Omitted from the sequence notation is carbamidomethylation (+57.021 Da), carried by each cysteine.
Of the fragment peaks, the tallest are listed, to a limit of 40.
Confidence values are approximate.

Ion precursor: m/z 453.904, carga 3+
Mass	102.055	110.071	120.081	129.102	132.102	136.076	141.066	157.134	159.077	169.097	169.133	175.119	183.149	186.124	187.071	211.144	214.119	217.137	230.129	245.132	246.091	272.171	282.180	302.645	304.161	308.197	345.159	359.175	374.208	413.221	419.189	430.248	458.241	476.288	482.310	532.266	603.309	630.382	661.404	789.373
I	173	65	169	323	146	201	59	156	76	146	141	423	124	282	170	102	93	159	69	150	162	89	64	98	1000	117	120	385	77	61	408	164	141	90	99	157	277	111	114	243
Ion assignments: 175.119 is y1; 304.161 is y2; 419.189 is y3; 603.309 is y5; 789.373 is y7; 245.132 is b2; 359.175 is b3; 458.241 is b4; 217.137 is a2; 430.248 is a4; 159.077 is int. GE-CO; 186.124 is int. NV-CO; 187.071 is int. GE; 214.119 is int. NV; 246.091 is int. MN; 345.159 is int. MNV; 102.055 is immonium E
Proposed sequence: IMNVIGEAIDER
Reliability: confident
Lower-ranked matches: none in contention
Intensity explained: 61%; Bonds covered: 8 of 11; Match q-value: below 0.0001; Protein's organism: Echinococcus multilocularis; Precursor neutral mass: 1358.690 Da

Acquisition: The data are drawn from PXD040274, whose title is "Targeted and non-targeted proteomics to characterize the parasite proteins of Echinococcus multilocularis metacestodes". The origin of the sample is Echinococcus multilocularis. Sample conditions: material: metacestode vesicle tissue; method: nanoLC C18, Q Exactive, data-dependent label-free. The sample was digested using trypsin. The peptide ions were fragmented by HCD.